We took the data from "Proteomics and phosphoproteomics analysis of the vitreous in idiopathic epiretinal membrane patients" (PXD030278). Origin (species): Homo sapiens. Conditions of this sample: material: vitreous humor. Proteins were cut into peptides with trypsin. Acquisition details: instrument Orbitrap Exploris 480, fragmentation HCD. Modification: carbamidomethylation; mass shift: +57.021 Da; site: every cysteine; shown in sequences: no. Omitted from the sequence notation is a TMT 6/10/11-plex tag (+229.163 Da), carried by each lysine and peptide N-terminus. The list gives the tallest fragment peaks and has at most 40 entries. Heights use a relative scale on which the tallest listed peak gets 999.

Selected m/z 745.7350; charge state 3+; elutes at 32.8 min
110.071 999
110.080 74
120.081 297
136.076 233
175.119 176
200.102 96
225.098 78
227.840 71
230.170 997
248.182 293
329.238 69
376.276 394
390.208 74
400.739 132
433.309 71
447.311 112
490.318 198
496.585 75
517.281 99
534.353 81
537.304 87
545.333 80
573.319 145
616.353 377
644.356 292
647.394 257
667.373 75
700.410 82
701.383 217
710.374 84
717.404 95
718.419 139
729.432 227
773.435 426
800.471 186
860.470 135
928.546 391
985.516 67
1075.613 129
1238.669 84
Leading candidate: SEAVIAQFYHSPADNK (0.99)
Molecular formula: C95[13C]8H157N23[15N]2O30
Precursor mass error: +4.2 ppm
Matched intensity: 65%
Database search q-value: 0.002
Protein match: Sortilin-related receptor (SORL1, Q92673)
Residues: 160-175
Organism: Homo sapiens
Measured neutral mass: 2234.183 Da
Residues the ladder does not order: S1-A3, P12-D14
Ions assigned: 376.276 -> y1; 490.318 -> y2; 773.435 -> y5; 860.470 -> y6; 517.281 -> b3; 616.353 -> b4; 729.432 -> b5; 800.471 -> b6; 928.546 -> b7; 1075.613 -> b8; 1238.669 -> b9; 200.102 -> AQ internal; 225.098 -> HS internal; 110.071 -> imm H; 120.081 -> imm F; 136.076 -> imm Y; 230.170 -> whole tag